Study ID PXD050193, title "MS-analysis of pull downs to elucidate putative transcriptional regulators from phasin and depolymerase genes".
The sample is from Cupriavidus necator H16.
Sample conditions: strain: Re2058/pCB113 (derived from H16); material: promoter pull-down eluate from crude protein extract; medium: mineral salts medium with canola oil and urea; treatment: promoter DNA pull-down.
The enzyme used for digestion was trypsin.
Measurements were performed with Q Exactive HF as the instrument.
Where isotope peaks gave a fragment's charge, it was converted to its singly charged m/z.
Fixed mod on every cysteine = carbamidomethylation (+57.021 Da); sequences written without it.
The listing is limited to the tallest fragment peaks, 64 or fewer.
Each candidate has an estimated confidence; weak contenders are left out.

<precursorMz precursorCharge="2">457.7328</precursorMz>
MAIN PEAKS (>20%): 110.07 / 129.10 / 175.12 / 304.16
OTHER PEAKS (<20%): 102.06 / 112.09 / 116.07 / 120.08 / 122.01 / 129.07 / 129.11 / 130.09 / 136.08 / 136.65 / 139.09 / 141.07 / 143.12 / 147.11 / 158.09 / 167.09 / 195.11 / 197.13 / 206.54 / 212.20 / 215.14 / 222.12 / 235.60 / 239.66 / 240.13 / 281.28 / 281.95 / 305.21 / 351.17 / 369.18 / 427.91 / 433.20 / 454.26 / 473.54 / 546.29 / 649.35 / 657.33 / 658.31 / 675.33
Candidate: (pyro)-QKELEER (prob. 99%)
Modified residues: cyclisation to pyroglutamate on the N-terminus | Formula: C38H63N11O15 | Precursor mass error: +0.6 ppm | Explained intensity: 36% | Bond coverage: 5 of 6 | Protein match: Membrane protein involved in colicin uptake (H16_A1430, Q0KBQ6) | Species: Cupriavidus necator
Peak assignments: y(1) (175.12) | y(2) (304.16) | y(3) (433.20) | y(4) (546.29) | y(5) (675.33) | b(2) (240.13) | b(3) (369.18) | y(1)-NH3 (158.09) | b(2)-H2O (222.12) | b(3)-H2O (351.17) | imm E (102.06) | imm R-NH3 (112.09) | imm R (129.11)